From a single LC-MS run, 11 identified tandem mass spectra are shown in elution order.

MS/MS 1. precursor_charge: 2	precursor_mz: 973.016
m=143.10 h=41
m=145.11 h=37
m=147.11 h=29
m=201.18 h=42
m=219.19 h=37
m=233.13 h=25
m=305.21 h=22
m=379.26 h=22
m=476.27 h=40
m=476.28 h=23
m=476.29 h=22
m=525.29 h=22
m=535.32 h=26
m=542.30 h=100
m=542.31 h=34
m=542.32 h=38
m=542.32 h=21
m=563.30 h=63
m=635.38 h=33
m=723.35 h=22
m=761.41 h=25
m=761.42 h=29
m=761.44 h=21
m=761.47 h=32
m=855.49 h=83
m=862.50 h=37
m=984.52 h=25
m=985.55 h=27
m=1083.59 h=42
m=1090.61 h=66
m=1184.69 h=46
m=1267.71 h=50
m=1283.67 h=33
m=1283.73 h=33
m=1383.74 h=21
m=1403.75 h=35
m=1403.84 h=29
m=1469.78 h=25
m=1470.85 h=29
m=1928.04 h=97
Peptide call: (itraq8)-GNSVVTVEALEPVNRG
Estimated confidence: 0.90
Lower-ranked matches: none found
Theoretical neutral mass: 1944.0583 Da | Neutral mass: 1944.017 Da
Peaks accounted for:
m=143.10 h=41 <?>
m=145.11 h=37 <?>
m=147.11 h=29 <?>
m=201.18 h=42 <?>
m=219.19 h=37 <?>
m=233.13 h=25 <?>
m=305.21 h=22 <cleaved tag>
m=379.26 h=22 <?>
m=476.27 h=40 <?>
m=476.28 h=23 <b2>
m=476.29 h=22 <?>
m=525.29 h=22 <y5-17>
m=535.32 h=26 <a3>
m=542.30 h=100 <y10(2+)>
m=542.31 h=34 <y5>
m=542.32 h=38 <?>
m=542.32 h=21 <?>
m=563.30 h=63 <?>
m=635.38 h=33 <?>
m=723.35 h=22 <?>
m=761.41 h=25 <?>
m=761.42 h=29 <?>
m=761.44 h=21 <b5>
m=761.47 h=32 <?>
m=855.49 h=83 <y8>
m=862.50 h=37 <b6>
m=984.52 h=25 <y9>
m=985.55 h=27 <?>
m=1083.59 h=42 <y10>
m=1090.61 h=66 <b8>
m=1184.69 h=46 <?>
m=1267.71 h=50 <?>
m=1283.67 h=33 <?>
m=1283.73 h=33 <?>
m=1383.74 h=21 <?>
m=1403.75 h=35 <b11>
m=1403.84 h=29 <?>
m=1469.78 h=25 <y14>
m=1470.85 h=29 <?>
m=1928.04 h=97 <?>

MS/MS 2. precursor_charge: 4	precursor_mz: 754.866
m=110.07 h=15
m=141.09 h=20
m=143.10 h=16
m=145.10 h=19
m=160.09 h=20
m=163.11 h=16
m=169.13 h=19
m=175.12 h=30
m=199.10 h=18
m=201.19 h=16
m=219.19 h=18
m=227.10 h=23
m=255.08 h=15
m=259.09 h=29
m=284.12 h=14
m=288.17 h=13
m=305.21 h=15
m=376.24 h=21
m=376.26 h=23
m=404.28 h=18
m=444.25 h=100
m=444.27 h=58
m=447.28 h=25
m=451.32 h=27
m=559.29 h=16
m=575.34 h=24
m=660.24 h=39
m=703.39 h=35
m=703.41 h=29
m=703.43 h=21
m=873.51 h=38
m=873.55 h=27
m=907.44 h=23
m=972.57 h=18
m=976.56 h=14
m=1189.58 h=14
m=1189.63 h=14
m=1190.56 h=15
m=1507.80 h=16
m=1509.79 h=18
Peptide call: (itraq8)-AAQQIGVPVPEGC(cam)TDPNASNFDPTAR
Estimated confidence: 0.90
Lower-ranked matches: none found
Theoretical neutral mass: 3015.4663 Da | Neutral mass: 3015.435 Da
Peaks accounted for:
m=110.07 h=15 <?>
m=141.09 h=20 <?>
m=143.10 h=16 <?>
m=145.10 h=19 <?>
m=160.09 h=20 <?>
m=163.11 h=16 <?>
m=169.13 h=19 <?>
m=175.12 h=30 <y1>
m=199.10 h=18 <?>
m=201.19 h=16 <?>
m=219.19 h=18 <?>
m=227.10 h=23 <?>
m=255.08 h=15 <?>
m=259.09 h=29 <?>
m=284.12 h=14 <int(PEG)>
m=288.17 h=13 <?>
m=305.21 h=15 <?>
m=376.24 h=21 <?>
m=376.26 h=23 <b1>
m=404.28 h=18 <?>
m=444.25 h=100 <y4>
m=444.27 h=58 <?>
m=447.28 h=25 <b2>
m=451.32 h=27 <?>
m=559.29 h=16 <y5>
m=575.34 h=24 <b3>
m=660.24 h=39 <?>
m=703.39 h=35 <?>
m=703.41 h=29 <b4>
m=703.43 h=21 <?>
m=873.51 h=38 <b6>
m=873.55 h=27 <?>
m=907.44 h=23 <y8>
m=972.57 h=18 <b7>
m=976.56 h=14 <?>
m=1189.58 h=14 <y11>
m=1189.63 h=14 <?>
m=1190.56 h=15 <?>
m=1507.80 h=16 <?>
m=1509.79 h=18 <?>

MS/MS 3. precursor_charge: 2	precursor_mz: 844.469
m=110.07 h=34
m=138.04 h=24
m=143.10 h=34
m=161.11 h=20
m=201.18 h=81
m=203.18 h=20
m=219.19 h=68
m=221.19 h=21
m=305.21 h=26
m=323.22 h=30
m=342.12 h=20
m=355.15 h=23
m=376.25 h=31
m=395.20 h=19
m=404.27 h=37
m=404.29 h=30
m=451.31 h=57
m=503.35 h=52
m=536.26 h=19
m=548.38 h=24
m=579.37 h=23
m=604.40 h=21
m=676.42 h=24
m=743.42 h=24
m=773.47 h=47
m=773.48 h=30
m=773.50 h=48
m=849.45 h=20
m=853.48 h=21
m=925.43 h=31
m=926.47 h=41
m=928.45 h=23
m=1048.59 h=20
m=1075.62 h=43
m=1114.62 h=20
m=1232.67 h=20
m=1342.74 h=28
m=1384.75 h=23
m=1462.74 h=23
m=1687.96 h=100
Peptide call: (itraq8)-SVLMEEFPK(itraq8)
Estimated confidence: 0.85
Lower-ranked matches: none found
Theoretical neutral mass: 1686.9476 Da | Neutral mass: 1686.923 Da
Peaks accounted for:
m=110.07 h=34 <?>
m=138.04 h=24 <?>
m=143.10 h=34 <?>
m=161.11 h=20 <?>
m=201.18 h=81 <?>
m=203.18 h=20 <?>
m=219.19 h=68 <?>
m=221.19 h=21 <?>
m=305.21 h=26 <cleaved tag>
m=323.22 h=30 <?>
m=342.12 h=20 <?>
m=355.15 h=23 <?>
m=376.25 h=31 <?>
m=395.20 h=19 <?>
m=404.27 h=37 <?>
m=404.29 h=30 <?>
m=451.31 h=57 <y1>
m=503.35 h=52 <?>
m=536.26 h=19 <?>
m=548.38 h=24 <y2>
m=579.37 h=23 <?>
m=604.40 h=21 <b3>
m=676.42 h=24 <?>
m=743.42 h=24 <?>
m=773.47 h=47 <?>
m=773.48 h=30 <?>
m=773.50 h=48 <?>
m=849.45 h=20 <?>
m=853.48 h=21 <?>
m=925.43 h=31 <?>
m=926.47 h=41 <?>
m=928.45 h=23 <?>
m=1048.59 h=20 <?>
m=1075.62 h=43 <?>
m=1114.62 h=20 <?>
m=1232.67 h=20 <?>
m=1342.74 h=28 <?>
m=1384.75 h=23 <?>
m=1462.74 h=23 <?>
m=1687.96 h=100 <precursor>

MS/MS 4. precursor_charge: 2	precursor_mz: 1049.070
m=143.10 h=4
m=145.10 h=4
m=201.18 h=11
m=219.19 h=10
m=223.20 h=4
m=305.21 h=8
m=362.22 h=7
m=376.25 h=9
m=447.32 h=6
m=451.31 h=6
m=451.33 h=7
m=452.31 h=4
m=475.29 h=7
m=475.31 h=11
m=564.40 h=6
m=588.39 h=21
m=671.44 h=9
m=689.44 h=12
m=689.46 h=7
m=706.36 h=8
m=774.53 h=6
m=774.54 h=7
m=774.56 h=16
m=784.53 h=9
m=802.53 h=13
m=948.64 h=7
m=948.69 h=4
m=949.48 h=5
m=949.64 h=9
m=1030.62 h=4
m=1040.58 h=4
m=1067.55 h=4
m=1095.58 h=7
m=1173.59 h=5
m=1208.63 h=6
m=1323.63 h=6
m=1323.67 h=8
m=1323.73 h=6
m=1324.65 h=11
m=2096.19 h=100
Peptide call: (itraq8)-ANTDNQFIDPLLK(itraq8)
Estimated confidence: 0.90
Lower-ranked matches: none found
Theoretical neutral mass: 2096.1727 Da | Neutral mass: 2096.125 Da
Peaks accounted for:
m=143.10 h=4 <?>
m=145.10 h=4 <?>
m=201.18 h=11 <?>
m=219.19 h=10 <?>
m=223.20 h=4 <?>
m=305.21 h=8 <cleaved tag>
m=362.22 h=7 <?>
m=376.25 h=9 <b1>
m=447.32 h=6 <?>
m=451.31 h=6 <y1>
m=451.33 h=7 <?>
m=452.31 h=4 <?>
m=475.29 h=7 <?>
m=475.31 h=11 <?>
m=564.40 h=6 <y2>
m=588.39 h=21 <?>
m=671.44 h=9 <?>
m=689.44 h=12 <?>
m=689.46 h=7 <?>
m=706.36 h=8 <b4>
m=774.53 h=6 <?>
m=774.54 h=7 <y4>
m=774.56 h=16 <?>
m=784.53 h=9 <?>
m=802.53 h=13 <?>
m=948.64 h=7 <?>
m=948.69 h=4 <?>
m=949.48 h=5 <?>
m=949.64 h=9 <?>
m=1030.62 h=4 <?>
m=1040.58 h=4 <precursor-17(2+)>
m=1067.55 h=4 <?>
m=1095.58 h=7 <?>
m=1173.59 h=5 <?>
m=1208.63 h=6 <b8>
m=1323.63 h=6 <?>
m=1323.67 h=8 <b9>
m=1323.73 h=6 <?>
m=1324.65 h=11 <?>
m=2096.19 h=100 <?>

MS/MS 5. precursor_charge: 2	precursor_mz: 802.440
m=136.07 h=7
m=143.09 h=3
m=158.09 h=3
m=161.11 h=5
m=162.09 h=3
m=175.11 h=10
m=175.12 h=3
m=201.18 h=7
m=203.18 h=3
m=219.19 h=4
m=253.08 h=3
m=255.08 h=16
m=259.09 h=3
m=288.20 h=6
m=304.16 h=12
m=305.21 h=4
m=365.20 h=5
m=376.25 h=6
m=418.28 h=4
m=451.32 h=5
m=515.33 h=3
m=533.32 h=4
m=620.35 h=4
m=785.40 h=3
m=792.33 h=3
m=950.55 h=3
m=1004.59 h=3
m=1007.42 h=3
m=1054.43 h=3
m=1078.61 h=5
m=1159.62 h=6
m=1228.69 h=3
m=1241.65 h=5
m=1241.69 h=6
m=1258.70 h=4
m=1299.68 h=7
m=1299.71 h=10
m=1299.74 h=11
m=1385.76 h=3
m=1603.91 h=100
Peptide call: (itraq8)-AEVENLENLLR
Estimated confidence: 0.90
Lower-ranked matches: none found
Theoretical neutral mass: 1602.8884 Da | Neutral mass: 1602.865 Da
Peaks accounted for:
m=136.07 h=7 <?>
m=143.09 h=3 <?>
m=158.09 h=3 <y1-17>
m=161.11 h=5 <?>
m=162.09 h=3 <?>
m=175.11 h=10 <?>
m=175.12 h=3 <y1>
m=201.18 h=7 <?>
m=203.18 h=3 <?>
m=219.19 h=4 <?>
m=253.08 h=3 <?>
m=255.08 h=16 <?>
m=259.09 h=3 <?>
m=288.20 h=6 <y2>
m=304.16 h=12 <?>
m=305.21 h=4 <cleaved tag>
m=365.20 h=5 <?>
m=376.25 h=6 <b1>
m=418.28 h=4 <?>
m=451.32 h=5 <?>
m=515.33 h=3 <y4>
m=533.32 h=4 <?>
m=620.35 h=4 <?>
m=785.40 h=3 <?>
m=792.33 h=3 <?>
m=950.55 h=3 <?>
m=1004.59 h=3 <?>
m=1007.42 h=3 <?>
m=1054.43 h=3 <?>
m=1078.61 h=5 <?>
m=1159.62 h=6 <?>
m=1228.69 h=3 <?>
m=1241.65 h=5 <?>
m=1241.69 h=6 <?>
m=1258.70 h=4 <?>
m=1299.68 h=7 <b9-17>
m=1299.71 h=10 <?>
m=1299.74 h=11 <?>
m=1385.76 h=3 <?>
m=1603.91 h=100 <?>

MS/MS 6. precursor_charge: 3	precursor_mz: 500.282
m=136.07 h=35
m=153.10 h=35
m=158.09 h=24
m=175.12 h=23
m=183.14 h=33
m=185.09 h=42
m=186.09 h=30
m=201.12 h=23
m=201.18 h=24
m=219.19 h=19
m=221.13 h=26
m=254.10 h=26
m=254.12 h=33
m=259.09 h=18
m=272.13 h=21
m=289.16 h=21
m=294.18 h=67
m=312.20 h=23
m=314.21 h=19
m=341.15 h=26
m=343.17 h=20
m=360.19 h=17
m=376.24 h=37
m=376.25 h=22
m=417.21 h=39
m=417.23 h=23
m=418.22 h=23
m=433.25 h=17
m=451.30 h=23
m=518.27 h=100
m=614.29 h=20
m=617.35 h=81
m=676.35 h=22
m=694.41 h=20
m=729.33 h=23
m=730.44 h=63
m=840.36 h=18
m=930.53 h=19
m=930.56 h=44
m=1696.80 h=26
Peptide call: (ac)-AASSPITVLVTGAGGR
Estimated confidence: 0.90
Lower-ranked matches: none found
Theoretical neutral mass: 1497.8151 Da | Neutral mass: 1497.824 Da
Peaks accounted for:
m=136.07 h=35 <?>
m=153.10 h=35 <?>
m=158.09 h=24 <y1-17>
m=175.12 h=23 <y1>
m=183.14 h=33 <?>
m=185.09 h=42 <?>
m=186.09 h=30 <int(GAG)>
m=201.12 h=23 <?>
m=201.18 h=24 <?>
m=219.19 h=19 <?>
m=221.13 h=26 <?>
m=254.10 h=26 <?>
m=254.12 h=33 <b3-18>
m=259.09 h=18 <?>
m=272.13 h=21 <y3-17>
m=289.16 h=21 <y3>
m=294.18 h=67 <?>
m=312.20 h=23 <?>
m=314.21 h=19 <int(ITV)>
m=341.15 h=26 <b4-18>
m=343.17 h=20 <y4-17>
m=360.19 h=17 <?>
m=376.24 h=37 <?>
m=376.25 h=22 <?>
m=417.21 h=39 <?>
m=417.23 h=23 <y5>
m=418.22 h=23 <?>
m=433.25 h=17 <?>
m=451.30 h=23 <?>
m=518.27 h=100 <y6>
m=614.29 h=20 <?>
m=617.35 h=81 <y7>
m=676.35 h=22 <?>
m=694.41 h=20 <?>
m=729.33 h=23 <?>
m=730.44 h=63 <?>
m=840.36 h=18 <?>
m=930.53 h=19 <y10>
m=930.56 h=44 <?>
m=1696.80 h=26 <?>

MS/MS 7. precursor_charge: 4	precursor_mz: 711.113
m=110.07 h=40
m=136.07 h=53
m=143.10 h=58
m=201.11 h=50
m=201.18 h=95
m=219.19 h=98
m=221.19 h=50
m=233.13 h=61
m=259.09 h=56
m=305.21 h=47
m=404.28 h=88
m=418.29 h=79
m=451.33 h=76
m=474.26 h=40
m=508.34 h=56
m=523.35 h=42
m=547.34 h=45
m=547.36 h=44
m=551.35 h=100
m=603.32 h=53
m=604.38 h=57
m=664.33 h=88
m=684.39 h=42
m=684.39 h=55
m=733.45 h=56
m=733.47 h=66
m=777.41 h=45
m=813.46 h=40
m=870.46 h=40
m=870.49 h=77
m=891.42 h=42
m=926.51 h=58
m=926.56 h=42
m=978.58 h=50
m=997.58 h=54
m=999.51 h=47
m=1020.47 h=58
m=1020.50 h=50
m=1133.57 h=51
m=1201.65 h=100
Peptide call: (itraq8)-LEHLEAFGIDGNGALEGPIEEVAR via the M+1 peak
Estimated confidence: 0.90
Lower-ranked matches: none found
Theoretical neutral mass: 2839.4659 Da | Neutral mass: 2840.423 Da (M+1 peak)
Peaks accounted for:
m=110.07 h=40 <Imm-H>
m=136.07 h=53 <?>
m=143.10 h=58 <?>
m=201.11 h=50 <?>
m=201.18 h=95 <?>
m=219.19 h=98 <?>
m=221.19 h=50 <?>
m=233.13 h=61 <?>
m=259.09 h=56 <?>
m=305.21 h=47 <cleaved tag>
m=404.28 h=88 <?>
m=418.29 h=79 <b1>
m=451.33 h=76 <?>
m=474.26 h=40 <y4>
m=508.34 h=56 <?>
m=523.35 h=42 <?>
m=547.34 h=45 <b2>
m=547.36 h=44 <?>
m=551.35 h=100 <?>
m=603.32 h=53 <y5>
m=604.38 h=57 <?>
m=664.33 h=88 <?>
m=684.39 h=42 <?>
m=684.39 h=55 <b3>
m=733.45 h=56 <?>
m=733.47 h=66 <?>
m=777.41 h=45 <?>
m=813.46 h=40 <y7>
m=870.46 h=40 <y8>
m=870.49 h=77 <?>
m=891.42 h=42 <?>
m=926.51 h=58 <b5>
m=926.56 h=42 <?>
m=978.58 h=50 <?>
m=997.58 h=54 <b6>
m=999.51 h=47 <y9>
m=1020.47 h=58 <?>
m=1020.50 h=50 <?>
m=1133.57 h=51 <?>
m=1201.65 h=100 <b8>

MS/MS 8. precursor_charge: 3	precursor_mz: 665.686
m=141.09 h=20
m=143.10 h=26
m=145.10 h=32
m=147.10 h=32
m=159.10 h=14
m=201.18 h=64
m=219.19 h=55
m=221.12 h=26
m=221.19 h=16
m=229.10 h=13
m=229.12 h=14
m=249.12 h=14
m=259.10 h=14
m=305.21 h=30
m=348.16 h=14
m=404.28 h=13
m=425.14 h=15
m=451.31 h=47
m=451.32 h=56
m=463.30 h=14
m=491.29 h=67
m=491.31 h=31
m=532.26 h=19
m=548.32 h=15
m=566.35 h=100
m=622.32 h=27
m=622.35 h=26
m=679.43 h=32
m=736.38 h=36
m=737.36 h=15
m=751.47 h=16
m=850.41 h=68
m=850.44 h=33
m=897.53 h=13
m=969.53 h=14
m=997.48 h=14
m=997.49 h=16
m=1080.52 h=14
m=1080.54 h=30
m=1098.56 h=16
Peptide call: (itraq8)-WMNNFTFALDK(itraq8)
Estimated confidence: 0.99
Lower-ranked matches: none found
Theoretical neutral mass: 1994.0545 Da | Neutral mass: 1994.036 Da
Peaks accounted for:
m=141.09 h=20 <?>
m=143.10 h=26 <?>
m=145.10 h=32 <?>
m=147.10 h=32 <?>
m=159.10 h=14 <?>
m=201.18 h=64 <?>
m=219.19 h=55 <?>
m=221.12 h=26 <?>
m=221.19 h=16 <?>
m=229.10 h=13 <?>
m=229.12 h=14 <int(LD)>
m=249.12 h=14 <?>
m=259.10 h=14 <?>
m=305.21 h=30 <?>
m=348.16 h=14 <?>
m=404.28 h=13 <?>
m=425.14 h=15 <?>
m=451.31 h=47 <?>
m=451.32 h=56 <y1>
m=463.30 h=14 <a1>
m=491.29 h=67 <b1>
m=491.31 h=31 <?>
m=532.26 h=19 <?>
m=548.32 h=15 <y2-18>
m=566.35 h=100 <y2>
m=622.32 h=27 <b2>
m=622.35 h=26 <?>
m=679.43 h=32 <y3>
m=736.38 h=36 <b3>
m=737.36 h=15 <?>
m=751.47 h=16 <?>
m=850.41 h=68 <b4>
m=850.44 h=33 <?>
m=897.53 h=13 <y5>
m=969.53 h=14 <?>
m=997.48 h=14 <?>
m=997.49 h=16 <b5>
m=1080.52 h=14 <b6-18>
m=1080.54 h=30 <?>
m=1098.56 h=16 <?>

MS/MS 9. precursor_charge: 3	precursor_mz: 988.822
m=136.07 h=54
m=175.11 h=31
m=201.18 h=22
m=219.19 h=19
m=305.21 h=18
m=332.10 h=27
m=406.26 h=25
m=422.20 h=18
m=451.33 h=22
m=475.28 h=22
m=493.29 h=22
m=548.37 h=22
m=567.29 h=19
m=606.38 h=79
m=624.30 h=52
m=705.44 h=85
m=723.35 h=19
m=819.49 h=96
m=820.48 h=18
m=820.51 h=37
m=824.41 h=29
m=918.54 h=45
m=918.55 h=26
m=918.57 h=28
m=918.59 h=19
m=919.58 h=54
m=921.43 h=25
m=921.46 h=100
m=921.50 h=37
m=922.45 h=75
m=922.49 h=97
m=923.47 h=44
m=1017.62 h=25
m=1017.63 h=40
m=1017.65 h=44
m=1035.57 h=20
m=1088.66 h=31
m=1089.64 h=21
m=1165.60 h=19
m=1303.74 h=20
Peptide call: (itraq8)-TSLVNSIATGGYSEDMIPTVGFNMR
Estimated confidence: 0.90
Lower-ranked matches: none found
Theoretical neutral mass: 2963.4675 Da | Neutral mass: 2963.444 Da
Peaks accounted for:
m=136.07 h=54 <?>
m=175.11 h=31 <?>
m=201.18 h=22 <?>
m=219.19 h=19 <?>
m=305.21 h=18 <?>
m=332.10 h=27 <?>
m=406.26 h=25 <b1>
m=422.20 h=18 <?>
m=451.33 h=22 <?>
m=475.28 h=22 <b2-18>
m=493.29 h=22 <b2>
m=548.37 h=22 <?>
m=567.29 h=19 <?>
m=606.38 h=79 <b3>
m=624.30 h=52 <y5>
m=705.44 h=85 <b4>
m=723.35 h=19 <y6>
m=819.49 h=96 <b5>
m=820.48 h=18 <?>
m=820.51 h=37 <?>
m=824.41 h=29 <y7>
m=918.54 h=45 <?>
m=918.55 h=26 <?>
m=918.57 h=28 <?>
m=918.59 h=19 <?>
m=919.58 h=54 <?>
m=921.43 h=25 <?>
m=921.46 h=100 <y8>
m=921.50 h=37 <?>
m=922.45 h=75 <?>
m=922.49 h=97 <?>
m=923.47 h=44 <?>
m=1017.62 h=25 <?>
m=1017.63 h=40 <?>
m=1017.65 h=44 <?>
m=1035.57 h=20 <?>
m=1088.66 h=31 <?>
m=1089.64 h=21 <?>
m=1165.60 h=19 <y10>
m=1303.74 h=20 <?>

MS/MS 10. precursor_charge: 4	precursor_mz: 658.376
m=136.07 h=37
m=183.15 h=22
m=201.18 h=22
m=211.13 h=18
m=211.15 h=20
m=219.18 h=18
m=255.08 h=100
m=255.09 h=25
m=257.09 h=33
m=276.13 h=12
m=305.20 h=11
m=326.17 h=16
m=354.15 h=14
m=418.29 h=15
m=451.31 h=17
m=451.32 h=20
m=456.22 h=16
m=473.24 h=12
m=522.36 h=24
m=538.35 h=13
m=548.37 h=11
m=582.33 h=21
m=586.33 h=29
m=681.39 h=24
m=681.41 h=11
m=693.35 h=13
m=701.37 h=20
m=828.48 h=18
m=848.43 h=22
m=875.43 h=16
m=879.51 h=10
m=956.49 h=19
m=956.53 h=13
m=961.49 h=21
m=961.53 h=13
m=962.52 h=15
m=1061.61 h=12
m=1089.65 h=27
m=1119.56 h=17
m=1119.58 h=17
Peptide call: (itraq8)-GYGVFQYLPLVPIDEIAK(itraq8)
Estimated confidence: 0.90
Lower-ranked matches: none found
Theoretical neutral mass: 2629.4981 Da | Neutral mass: 2629.475 Da
Peaks accounted for:
m=136.07 h=37 <?>
m=183.15 h=22 <?>
m=201.18 h=22 <?>
m=211.13 h=18 <?>
m=211.15 h=20 <?>
m=219.18 h=18 <?>
m=255.08 h=100 <?>
m=255.09 h=25 <?>
m=257.09 h=33 <?>
m=276.13 h=12 <?>
m=305.20 h=11 <?>
m=326.17 h=16 <?>
m=354.15 h=14 <?>
m=418.29 h=15 <?>
m=451.31 h=17 <?>
m=451.32 h=20 <y1>
m=456.22 h=16 <?>
m=473.24 h=12 <?>
m=522.36 h=24 <y2>
m=538.35 h=13 <?>
m=548.37 h=11 <?>
m=582.33 h=21 <b3>
m=586.33 h=29 <?>
m=681.39 h=24 <b4>
m=681.41 h=11 <?>
m=693.35 h=13 <?>
m=701.37 h=20 <?>
m=828.48 h=18 <?>
m=848.43 h=22 <?>
m=875.43 h=16 <?>
m=879.51 h=10 <y5>
m=956.49 h=19 <?>
m=956.53 h=13 <?>
m=961.49 h=21 <?>
m=961.53 h=13 <?>
m=962.52 h=15 <?>
m=1061.61 h=12 <?>
m=1089.65 h=27 <y7>
m=1119.56 h=17 <?>
m=1119.58 h=17 <b7>

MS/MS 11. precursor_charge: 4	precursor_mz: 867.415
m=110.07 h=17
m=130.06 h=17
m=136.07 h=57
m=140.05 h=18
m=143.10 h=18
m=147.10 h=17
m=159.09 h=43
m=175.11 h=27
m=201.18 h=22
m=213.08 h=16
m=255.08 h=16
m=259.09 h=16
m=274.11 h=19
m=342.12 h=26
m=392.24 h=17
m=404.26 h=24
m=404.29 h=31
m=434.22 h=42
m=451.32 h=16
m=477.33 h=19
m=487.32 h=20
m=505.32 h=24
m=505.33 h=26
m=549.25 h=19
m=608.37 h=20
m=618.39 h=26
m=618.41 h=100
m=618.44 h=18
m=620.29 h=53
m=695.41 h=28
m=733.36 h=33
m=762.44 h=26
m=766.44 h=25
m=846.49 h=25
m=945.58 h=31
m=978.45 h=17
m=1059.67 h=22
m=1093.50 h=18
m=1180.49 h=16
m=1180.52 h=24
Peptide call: (itraq8)-SLLPMVNPDEIVFGGWDISNMNLADAMGR
Estimated confidence: 0.90
Lower-ranked matches: none found
Theoretical neutral mass: 3465.7038 Da | Neutral mass: 3465.631 Da
Peaks accounted for:
m=110.07 h=17 <?>
m=130.06 h=17 <?>
m=136.07 h=57 <?>
m=140.05 h=18 <?>
m=143.10 h=18 <?>
m=147.10 h=17 <?>
m=159.09 h=43 <?>
m=175.11 h=27 <?>
m=201.18 h=22 <?>
m=213.08 h=16 <?>
m=255.08 h=16 <?>
m=259.09 h=16 <?>
m=274.11 h=19 <?>
m=342.12 h=26 <?>
m=392.24 h=17 <b1>
m=404.26 h=24 <?>
m=404.29 h=31 <?>
m=434.22 h=42 <y4>
m=451.32 h=16 <?>
m=477.33 h=19 <a2>
m=487.32 h=20 <b2-18>
m=505.32 h=24 <?>
m=505.33 h=26 <b2>
m=549.25 h=19 <y5>
m=608.37 h=20 <?>
m=618.39 h=26 <?>
m=618.41 h=100 <b3>
m=618.44 h=18 <?>
m=620.29 h=53 <y6>
m=695.41 h=28 <?>
m=733.36 h=33 <y7>
m=762.44 h=26 <?>
m=766.44 h=25 <?>
m=846.49 h=25 <?>
m=945.58 h=31 <b6>
m=978.45 h=17 <y9>
m=1059.67 h=22 <?>
m=1093.50 h=18 <?>
m=1180.49 h=16 <?>
m=1180.52 h=24 <?>

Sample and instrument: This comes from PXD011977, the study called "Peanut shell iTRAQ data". Source organism: Arachis hypogaea. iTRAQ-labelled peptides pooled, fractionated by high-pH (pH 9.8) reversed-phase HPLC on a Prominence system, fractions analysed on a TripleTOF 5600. Conditions of this sample: run type: fraction series; material: shell; extract: high-pH reversed-phase peptide fraction; itraq channels: mixed treatment conditions. Digestion was done with trypsin. Acquisition instrument: TripleTOF 5600.